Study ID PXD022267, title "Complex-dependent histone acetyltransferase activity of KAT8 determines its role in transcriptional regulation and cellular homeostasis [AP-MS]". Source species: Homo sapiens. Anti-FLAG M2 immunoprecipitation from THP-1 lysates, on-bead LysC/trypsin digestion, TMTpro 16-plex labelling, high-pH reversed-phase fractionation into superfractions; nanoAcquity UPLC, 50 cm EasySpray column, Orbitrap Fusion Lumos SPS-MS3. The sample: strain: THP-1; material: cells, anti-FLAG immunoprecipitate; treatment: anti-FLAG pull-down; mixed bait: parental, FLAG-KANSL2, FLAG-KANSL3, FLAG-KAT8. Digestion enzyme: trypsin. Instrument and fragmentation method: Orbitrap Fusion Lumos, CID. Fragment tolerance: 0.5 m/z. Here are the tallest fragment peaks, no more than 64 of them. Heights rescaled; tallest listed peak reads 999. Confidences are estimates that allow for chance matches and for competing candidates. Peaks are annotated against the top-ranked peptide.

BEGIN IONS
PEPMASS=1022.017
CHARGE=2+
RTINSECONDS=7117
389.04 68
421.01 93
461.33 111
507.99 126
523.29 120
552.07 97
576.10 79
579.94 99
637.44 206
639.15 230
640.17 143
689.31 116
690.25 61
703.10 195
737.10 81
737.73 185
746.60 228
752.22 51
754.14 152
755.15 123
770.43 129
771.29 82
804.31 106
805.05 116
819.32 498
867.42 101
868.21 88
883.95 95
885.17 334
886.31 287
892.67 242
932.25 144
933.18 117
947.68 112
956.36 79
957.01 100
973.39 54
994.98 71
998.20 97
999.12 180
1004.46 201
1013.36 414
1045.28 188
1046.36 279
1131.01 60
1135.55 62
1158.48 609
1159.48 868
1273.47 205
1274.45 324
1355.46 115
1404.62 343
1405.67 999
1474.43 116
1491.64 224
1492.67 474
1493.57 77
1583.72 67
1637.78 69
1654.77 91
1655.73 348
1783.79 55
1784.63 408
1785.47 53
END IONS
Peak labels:
| m/z | ion |
|---|---|
| 389.04 | y3 |
| 461.33 | b2 |
| 552.07 | y4 |
| 576.10 | b3 |
| 639.15 | y5 |
| 689.31 | b4 |
| 690.25 | b4 M+1 |
| 752.22 | y6-H2O |
| 804.31 | b5 |
| 885.17 | y7 |
| 932.25 | b6 |
| 998.20 | y8 |
| 1045.28 | b7 |
| 1158.48 | b8 |
| 1273.47 | b9 |
| 1404.62 | b10 |
| 1491.64 | b11 |
| 1637.78 | b12-NH3 |
| 1654.77 | b12 |
| 1783.79 | b13 |
Best match: (+304.21)-GVDLDQLLDMSYEQL
ID confidence: high, 99%
Modifications: a TMTpro tag on the N-terminus
Chemical formula: C83[13C]7H144N18[15N]2O31S
Monoisotopic mass: 2042.0203 Da
Bonds covered: 12 of 14
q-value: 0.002
Taxon: Homo sapiens
Order not fixed by the main ion series: G1-V2, Q14-L15